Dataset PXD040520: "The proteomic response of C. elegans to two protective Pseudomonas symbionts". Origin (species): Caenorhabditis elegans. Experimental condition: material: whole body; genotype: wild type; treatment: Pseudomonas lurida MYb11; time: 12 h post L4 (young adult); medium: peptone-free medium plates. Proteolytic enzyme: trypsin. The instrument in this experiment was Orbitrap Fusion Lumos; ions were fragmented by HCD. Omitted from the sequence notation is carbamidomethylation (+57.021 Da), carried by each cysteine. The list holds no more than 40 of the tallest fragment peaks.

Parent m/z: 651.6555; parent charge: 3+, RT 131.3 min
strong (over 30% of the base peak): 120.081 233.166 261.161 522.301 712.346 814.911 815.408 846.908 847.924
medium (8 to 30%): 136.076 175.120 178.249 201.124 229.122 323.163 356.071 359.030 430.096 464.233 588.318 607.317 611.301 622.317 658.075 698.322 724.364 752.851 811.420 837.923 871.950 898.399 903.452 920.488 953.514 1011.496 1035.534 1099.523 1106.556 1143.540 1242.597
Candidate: FLGLQSHADM[+15.9949]ISDSLFR [0.90]
PTMs: oxidation on M10
Elemental formula: C86H133N23O27S
Calculated monoisotopic mass: 1951.9462 Da
Precursor mass error: -0.8 ppm
Bond coverage: 6 of 16
Taxon: Caenorhabditis elegans
Observed mass: 1951.945 Da
Order not shown by the fragments: G3-A8, D9-I11, S12-D13, S14-F16
Annotated peaks:
- 233.17: a2
- 846.91: y15(2+)
- 120.08: imm F
- 815.41: y15-CH4SO(2+) 13C
- 814.91: y15-CH4SO(2+)
- 261.16: b2
- 522.30: y4
- 175.12: y1
- 724.36: y6
- 1106.56: y10-CH4SO
- 903.45: y16(2+)
- 1099.52: y9
- 752.85: y13-H2O(2+)
- 920.49: y8-CH4SO